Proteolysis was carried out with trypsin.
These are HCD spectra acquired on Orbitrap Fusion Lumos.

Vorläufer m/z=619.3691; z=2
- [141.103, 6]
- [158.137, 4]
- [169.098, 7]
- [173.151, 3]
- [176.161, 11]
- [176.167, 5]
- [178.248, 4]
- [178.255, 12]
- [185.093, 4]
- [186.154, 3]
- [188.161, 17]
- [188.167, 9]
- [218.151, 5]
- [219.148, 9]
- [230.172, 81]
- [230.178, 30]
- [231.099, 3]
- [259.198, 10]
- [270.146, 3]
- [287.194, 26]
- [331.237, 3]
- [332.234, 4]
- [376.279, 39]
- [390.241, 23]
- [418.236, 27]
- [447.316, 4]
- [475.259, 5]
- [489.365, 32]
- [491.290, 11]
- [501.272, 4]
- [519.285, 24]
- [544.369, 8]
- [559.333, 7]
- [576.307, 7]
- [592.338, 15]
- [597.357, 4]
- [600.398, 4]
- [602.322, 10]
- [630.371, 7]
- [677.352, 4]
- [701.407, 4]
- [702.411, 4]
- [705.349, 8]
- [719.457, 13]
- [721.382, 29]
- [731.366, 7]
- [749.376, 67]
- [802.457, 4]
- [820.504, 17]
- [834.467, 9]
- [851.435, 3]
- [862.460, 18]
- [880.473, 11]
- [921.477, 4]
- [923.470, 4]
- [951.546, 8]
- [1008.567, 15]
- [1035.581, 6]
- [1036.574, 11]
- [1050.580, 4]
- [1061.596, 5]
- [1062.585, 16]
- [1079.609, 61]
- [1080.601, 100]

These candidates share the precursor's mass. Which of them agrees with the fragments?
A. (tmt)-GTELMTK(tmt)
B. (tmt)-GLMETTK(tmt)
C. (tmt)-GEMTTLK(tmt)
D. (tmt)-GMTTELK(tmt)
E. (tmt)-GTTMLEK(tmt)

D; (tmt)-GMTTELK(tmt).

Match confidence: 98%
Explained peaks:
ion	m/z
intact tag	230.17
a1	259.20
b1	287.19
y1	376.28
a2	390.24
b2	418.24
y2	489.37
a3	491.29
b3-H2O	501.27
b3	519.29
y3-H2O	600.40
b4-H2O	602.32
y4	719.46
a5	721.38
b5-H2O	731.37
b5	749.38
y5	820.50
a6	834.47
b6	862.46
y6	951.55